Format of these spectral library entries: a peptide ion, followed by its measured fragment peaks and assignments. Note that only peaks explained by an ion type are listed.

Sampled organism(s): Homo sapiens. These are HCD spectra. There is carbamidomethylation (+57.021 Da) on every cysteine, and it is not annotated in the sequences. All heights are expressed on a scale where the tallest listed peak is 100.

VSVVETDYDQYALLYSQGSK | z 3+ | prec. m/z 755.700
129.102 [5] = y1-H2O,
136.076 [94] = imm. Y,
147.113 [5] = y1,
159.113 [5] = a2,
187.107 [11] = b2,
199.180 [7] = int(LL-CO),
216.098 [5] = int(SQ),
227.176 [5] = int(LL),
229.119 [5] = int(VE),
234.144 [5] = y2,
235.108 [7] = int(YA),
244.093 [5] = int(DQ),
251.103 [4] = int(YS),
268.166 [27] = b3-H2O,
279.098 [6] = int(DY),
286.176 [15] = b3,
291.167 [17] = y3,
357.250 [6] = a4,
385.245 [9] = b4,
401.214 [6] = y4-H2O,
402.197 [9] = y4-NH3,
407.156 [6] = int(YDQ),
415.218 [5] = int(SVVE),
419.224 [14] = y4,
495.172 [5] = int(TDYD),
496.275 [7] = b5-H2O,
506.257 [48] = y5,
514.291 [9] = b5,
651.313 [8] = y6-H2O,
669.320 [100] = y6,
730.362 [9] = b7,
782.403 [62] = y7,
893.423 [7] = b8,
895.490 [54] = y8,
966.526 [34] = y9,
1008.452 [5] = b9,
1118.501 [7] = b10-H2O,
1129.599 [11] = y10,
1136.513 [28] = b10,
1299.572 [6] = b11,
1370.610 [6] = b12
Conf.: 0.99

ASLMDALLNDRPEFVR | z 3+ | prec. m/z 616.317
175.119 [100] = y1,
300.155 [17] = int(DAL),
393.226 [14] = y6-H2O++,
402.233 [78] = y6++,
421.258 [21] = y3,
573.306 [74] = y9++,
629.851 [46] = y10++,
647.353 [42] = y5,
665.372 [65] = y11++,
722.878 [83] = y12++,
788.400 [40] = y13++,
788.905 [51] = y13++ 13C,
1015.487 [14] = y8-NH3
Conf.: 0.90

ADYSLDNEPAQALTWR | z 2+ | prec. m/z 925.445
136.077 [20] = imm. Y,
175.121 [4] = y1,
201.124 [2] = int(SL),
251.105 [3] = int(YS),
350.135 [3] = b3,
361.201 [10] = y2,
419.158 [10] = b4-H2O,
437.169 [10] = b4,
462.249 [16] = y3,
575.330 [10] = y4,
646.371 [12] = y5,
774.431 [5] = y6,
908.374 [11] = b8,
942.521 [100] = y8,
1071.565 [14] = y9,
1185.607 [21] = y10,
1300.640 [36] = y11
Conf.: 0.99